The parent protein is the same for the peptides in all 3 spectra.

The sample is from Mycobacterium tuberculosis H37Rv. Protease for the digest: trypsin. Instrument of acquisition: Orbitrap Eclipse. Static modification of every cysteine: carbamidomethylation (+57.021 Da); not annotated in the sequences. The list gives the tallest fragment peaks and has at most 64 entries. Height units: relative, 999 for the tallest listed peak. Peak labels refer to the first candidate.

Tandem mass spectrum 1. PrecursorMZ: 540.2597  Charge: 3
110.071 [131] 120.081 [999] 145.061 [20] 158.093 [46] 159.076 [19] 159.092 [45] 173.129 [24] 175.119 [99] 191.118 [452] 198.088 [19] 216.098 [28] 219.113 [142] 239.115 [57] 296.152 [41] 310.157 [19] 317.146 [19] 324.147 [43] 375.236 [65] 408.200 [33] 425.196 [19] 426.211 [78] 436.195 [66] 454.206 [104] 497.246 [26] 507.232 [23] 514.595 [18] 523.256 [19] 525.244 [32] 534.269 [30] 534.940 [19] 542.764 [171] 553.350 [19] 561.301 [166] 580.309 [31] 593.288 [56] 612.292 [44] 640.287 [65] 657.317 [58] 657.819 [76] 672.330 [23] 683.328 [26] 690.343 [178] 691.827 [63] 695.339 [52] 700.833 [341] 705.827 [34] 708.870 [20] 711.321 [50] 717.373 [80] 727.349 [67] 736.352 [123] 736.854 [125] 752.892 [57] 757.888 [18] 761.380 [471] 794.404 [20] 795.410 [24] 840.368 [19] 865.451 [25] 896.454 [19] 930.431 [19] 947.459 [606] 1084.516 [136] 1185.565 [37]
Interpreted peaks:
  110.07 immonium H
  120.08 immonium F
  145.06 internal SG
  158.09 y1-17
  159.08 internal AS
  159.09 immonium W
  175.12 y1
  191.12 a2
  198.09 internal ASG-18
  216.10 internal ASG
  219.11 b2
  239.12 internal TH
  296.15 internal HW-28
  317.15 internal SGAT
  324.15 internal HW
  375.24 y3
  425.20 internal THW
  542.76 y9^2
  561.30 y5
  593.29 y10^2
  657.32 y12^2
  657.82 y12^2 13C
  672.33 y6-18
  690.34 y6
  691.83 y13-18^2
  700.83 y13^2
  727.35 y14-18^2
  736.35 y14^2
  736.85 y14^2 13C
  761.38 y7
  930.43 y8-17
  947.46 y8
  1084.52 y9
  1185.57 y10
First choice: FASGATHWAEGETVR, 99%

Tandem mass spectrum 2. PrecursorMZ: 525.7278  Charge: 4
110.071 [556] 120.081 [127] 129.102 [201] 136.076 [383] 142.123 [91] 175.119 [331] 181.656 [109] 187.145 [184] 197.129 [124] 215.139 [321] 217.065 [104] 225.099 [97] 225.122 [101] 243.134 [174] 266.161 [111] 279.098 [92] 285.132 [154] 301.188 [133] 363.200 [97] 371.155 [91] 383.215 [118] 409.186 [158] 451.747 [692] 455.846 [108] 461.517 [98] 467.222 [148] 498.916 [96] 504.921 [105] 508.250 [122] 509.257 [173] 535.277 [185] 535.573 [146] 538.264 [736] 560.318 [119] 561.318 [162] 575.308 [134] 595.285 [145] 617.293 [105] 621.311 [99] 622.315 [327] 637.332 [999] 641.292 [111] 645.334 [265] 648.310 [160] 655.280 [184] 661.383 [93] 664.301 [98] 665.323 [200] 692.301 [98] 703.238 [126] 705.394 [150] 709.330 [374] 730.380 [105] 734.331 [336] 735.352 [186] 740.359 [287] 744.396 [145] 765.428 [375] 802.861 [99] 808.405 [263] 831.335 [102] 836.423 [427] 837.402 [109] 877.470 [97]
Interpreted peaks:
  110.07 immonium H
  120.08 immonium F
  136.08 immonium Y
  175.12 y1
  225.10 internal SH
  266.16 internal HK
  279.10 internal DY
  383.22 y6^2
  451.75 y7^2
  467.22 y3
  509.26 y8^2
  535.57 y13^3
  538.26 y4
  637.33 y5
  648.31 y10^2
  734.33 y12^2
  765.43 y6
  802.86 y13^2
First choice: M[+15.9949]NFSHGDYDDHKVAYER, 99%
Probably mixed in: ELVNSVSM[+15.9949]R/2 at m/z 525.77, with b2 243.13, y3 409.19, y5 595.29, y6 709.33, y7 808.41

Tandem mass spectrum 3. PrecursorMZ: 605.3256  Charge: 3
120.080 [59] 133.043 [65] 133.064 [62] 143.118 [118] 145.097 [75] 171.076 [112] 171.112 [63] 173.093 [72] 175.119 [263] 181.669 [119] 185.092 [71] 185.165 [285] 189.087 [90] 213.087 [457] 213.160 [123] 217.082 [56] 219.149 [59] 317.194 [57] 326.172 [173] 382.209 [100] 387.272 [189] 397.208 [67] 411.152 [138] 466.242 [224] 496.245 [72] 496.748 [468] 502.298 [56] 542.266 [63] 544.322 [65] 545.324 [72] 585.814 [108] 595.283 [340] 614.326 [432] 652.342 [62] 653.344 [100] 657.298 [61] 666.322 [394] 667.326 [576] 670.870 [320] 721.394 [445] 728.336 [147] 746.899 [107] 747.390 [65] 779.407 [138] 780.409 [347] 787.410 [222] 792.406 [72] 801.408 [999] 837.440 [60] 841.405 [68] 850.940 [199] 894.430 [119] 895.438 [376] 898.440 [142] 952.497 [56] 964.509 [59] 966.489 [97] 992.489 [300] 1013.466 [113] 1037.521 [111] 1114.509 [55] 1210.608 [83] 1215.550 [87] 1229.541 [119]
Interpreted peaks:
  133.04 immonium C(cam)
  175.12 y1
  185.17 a2
  213.16 b2
  387.27 y3
  502.30 y4
  585.81 y10^2
  614.33 y11^2
  670.87 y12^2
  721.39 y13^2
  792.41 y14-18^2
  801.41 y14^2
  850.94 y15^2
  1210.61 y11-17
First choice: IVCTLGPATQRDDLVR, 99%
Probably mixed in: VAISDVDTDGLADTEHR/3 at m/z 605.29, with b2 171.11, y4 542.27, y5 657.30, y6 728.34, y8 898.44, y9 1013.47, y10 1114.51, y11 1229.54

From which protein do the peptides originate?
Pyruvate kinase (pyk, P9WKE5).

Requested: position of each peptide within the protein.
IVCTLGPATQRDDLVR (7-22), MNFSHGDYDDHKVAYER (34-50), FASGATHWAEGETVR (78-92).

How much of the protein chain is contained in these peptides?
Sequence coverage is 10% (48 of 472 residues).